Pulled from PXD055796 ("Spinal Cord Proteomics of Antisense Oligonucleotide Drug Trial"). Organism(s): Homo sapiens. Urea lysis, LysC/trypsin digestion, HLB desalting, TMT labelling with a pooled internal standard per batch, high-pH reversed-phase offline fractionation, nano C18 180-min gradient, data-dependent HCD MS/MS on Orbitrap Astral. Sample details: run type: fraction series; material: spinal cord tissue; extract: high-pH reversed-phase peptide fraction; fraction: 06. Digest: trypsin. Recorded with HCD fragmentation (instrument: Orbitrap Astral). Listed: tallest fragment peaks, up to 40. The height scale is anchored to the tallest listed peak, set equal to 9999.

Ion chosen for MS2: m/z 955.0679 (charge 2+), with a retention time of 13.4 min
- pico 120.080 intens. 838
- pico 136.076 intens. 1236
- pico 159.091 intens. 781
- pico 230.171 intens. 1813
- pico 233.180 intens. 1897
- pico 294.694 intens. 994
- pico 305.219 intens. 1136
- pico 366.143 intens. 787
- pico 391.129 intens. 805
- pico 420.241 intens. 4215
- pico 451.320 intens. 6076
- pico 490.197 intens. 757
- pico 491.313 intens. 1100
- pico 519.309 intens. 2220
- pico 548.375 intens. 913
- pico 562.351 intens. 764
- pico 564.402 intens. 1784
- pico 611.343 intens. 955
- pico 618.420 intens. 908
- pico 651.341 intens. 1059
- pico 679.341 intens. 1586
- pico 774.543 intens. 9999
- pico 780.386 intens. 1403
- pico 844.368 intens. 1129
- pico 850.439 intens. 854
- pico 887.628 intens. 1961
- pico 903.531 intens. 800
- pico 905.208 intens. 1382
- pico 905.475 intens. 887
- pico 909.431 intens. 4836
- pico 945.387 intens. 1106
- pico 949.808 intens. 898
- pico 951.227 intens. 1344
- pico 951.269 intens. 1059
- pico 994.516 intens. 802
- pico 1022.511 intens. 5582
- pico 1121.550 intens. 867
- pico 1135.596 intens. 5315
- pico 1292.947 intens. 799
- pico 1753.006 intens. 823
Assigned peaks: y1 at 451.320, y2 at 564.402, y4 at 774.543, y5 at 887.628, b1 at 420.241, b2 at 519.309, b3 at 679.341, b4 at 780.386, b5 at 909.431, b6 at 1022.511, b7 at 1135.596, a2 at 491.313, a3 at 651.341, a6 at 994.516, internal C(cam)TE at 391.129, internal VC(cam)TE at 490.197
Peptide candidates: {"(tmtpro)-DVC(cam)TELLPLIK(tmtpro)": "99%"}
Formula: C74[13C]14H151N15[15N]4O24S
Calculated monoisotopic mass: 1908.1251 Da
Precursor error: -2.0 ppm
Explained intensity: 66%
Protein's organism: Homo sapiens
Observed mass: 1908.121 Da
Stretches of unproven order: P8-L9